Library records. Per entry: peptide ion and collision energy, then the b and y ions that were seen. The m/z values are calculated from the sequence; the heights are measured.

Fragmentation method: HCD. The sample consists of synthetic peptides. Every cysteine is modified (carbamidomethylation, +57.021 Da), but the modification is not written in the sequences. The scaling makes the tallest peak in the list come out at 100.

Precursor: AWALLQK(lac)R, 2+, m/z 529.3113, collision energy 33
-----
mz=175.119 int=25 (y1)
mz=258.124 int=44 (b2)
mz=329.161 int=26 (b3)
mz=375.235 int=6 (y2)
mz=503.294 int=25 (y3)
mz=616.378 int=44 (y4)
mz=729.462 int=48 (y5)
mz=800.499 int=100 (y6)
-----

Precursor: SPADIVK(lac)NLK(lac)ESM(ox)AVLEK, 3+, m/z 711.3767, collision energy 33
-----
mz=147.113 int=77 (y1)
mz=185.092 int=21 (b2)
mz=256.129 int=10 (b3)
mz=276.155 int=22 (y2)
mz=371.156 int=45 (b4)
mz=389.239 int=48 (y3)
mz=397.210 int=15 (y7++)
mz=484.240 int=56 (b5)
mz=488.308 int=15 (y4)
mz=559.345 int=20 (y5)
mz=561.789 int=8 (y9++)
mz=583.309 int=52 (b6)
mz=706.380 int=11 (y6)
mz=783.425 int=31 (b7)
mz=793.412 int=48 (y7)
mz=897.468 int=31 (b8)
mz=922.455 int=100 (y8)
mz=993.509 int=16 (b17++)
mz=1010.552 int=49 (b9)
mz=1122.571 int=52 (y9)
-----

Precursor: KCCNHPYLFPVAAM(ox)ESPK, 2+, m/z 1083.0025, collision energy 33
-----
mz=147.113 int=100 (y1)
mz=244.166 int=72 (y2)
mz=331.198 int=69 (y3)
mz=1092.539 int=70 (y10)
-----

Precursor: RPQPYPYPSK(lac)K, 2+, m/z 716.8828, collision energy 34
-----
mz=147.113 int=27 (y1)
mz=254.161 int=10 (b2)
mz=321.672 int=14 (b5++)
mz=347.229 int=48 (y2)
mz=370.198 int=12 (b6++)
mz=382.220 int=8 (b3)
mz=434.261 int=12 (y3)
mz=451.730 int=1 (b7++)
mz=479.272 int=2 (b4)
mz=531.314 int=67 (y4)
mz=642.336 int=38 (b5)
mz=694.377 int=5 (y5)
mz=739.389 int=5 (b6)
mz=791.430 int=14 (y6)
mz=902.452 int=100 (b7)
mz=999.505 int=2 (b8)
mz=1051.546 int=5 (y8)
mz=1086.537 int=42 (b9)
mz=1276.657 int=3 (y10)
mz=1286.653 int=17 (b10)
-----

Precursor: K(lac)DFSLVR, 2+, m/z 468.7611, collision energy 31
-----
mz=175.119 int=56 (y1)
mz=274.187 int=21 (y2)
mz=311.190 int=4 (y5++)
mz=316.150 int=47 (b2)
mz=332.171 int=1 (b5++)
mz=381.705 int=1 (b6++)
mz=387.271 int=11 (y3)
mz=463.219 int=15 (b3)
mz=474.303 int=44 (y4)
mz=550.251 int=2 (b4)
mz=621.372 int=100 (y5)
mz=663.335 int=2 (b5)
mz=736.399 int=89 (y6)
mz=762.403 int=1 (b6)
-----

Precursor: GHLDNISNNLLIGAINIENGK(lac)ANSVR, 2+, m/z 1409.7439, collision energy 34
-----
mz=175.119 int=19 (y1)
mz=195.088 int=55 (b2)
mz=308.172 int=27 (b3)
mz=361.219 int=7 (y3)
mz=423.199 int=26 (b4)
mz=475.262 int=10 (y4)
mz=537.242 int=35 (b5)
mz=546.299 int=14 (y5)
mz=650.326 int=42 (b6)
mz=737.358 int=7 (b7)
mz=746.416 int=10 (y6)
mz=803.437 int=14 (y7)
mz=851.401 int=10 (b8)
mz=917.480 int=27 (y8)
mz=965.444 int=19 (b9)
mz=1046.522 int=26 (y9)
mz=1078.528 int=39 (b10)
mz=1159.607 int=12 (y10)
mz=1191.612 int=33 (b11)
mz=1273.650 int=42 (y11)
mz=1304.696 int=26 (b12)
mz=1386.734 int=23 (y12)
mz=1432.754 int=7 (b14)
mz=1457.771 int=9 (y13)
mz=1514.792 int=100 (y14)
mz=1627.876 int=37 (y15)
mz=1740.960 int=31 (y16)
mz=1854.044 int=5 (y17)
-----

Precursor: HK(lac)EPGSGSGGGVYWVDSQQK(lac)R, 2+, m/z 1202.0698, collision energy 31
-----
mz=175.119 int=28 (y1)
mz=338.182 int=100 (b2)
mz=375.235 int=25 (y2)
mz=467.225 int=62 (b3)
mz=503.294 int=2 (y3)
mz=564.278 int=11 (b4)
mz=708.331 int=4 (b6)
mz=718.384 int=55 (y5)
mz=765.353 int=2 (b7)
mz=833.411 int=45 (y6)
mz=852.385 int=8 (b8)
mz=909.406 int=6 (b9)
mz=932.480 int=12 (y7)
mz=968.961 int=12 (y18++)
mz=1118.559 int=23 (y8)
mz=1281.622 int=3 (y9)
mz=1285.581 int=7 (b13)
mz=1437.712 int=11 (y11)
mz=1471.660 int=3 (b14)
mz=1551.755 int=5 (y13)
mz=1638.787 int=2 (y14)
mz=1685.755 int=11 (b16)
mz=1782.841 int=2 (y16)
mz=1936.915 int=18 (y18)
-----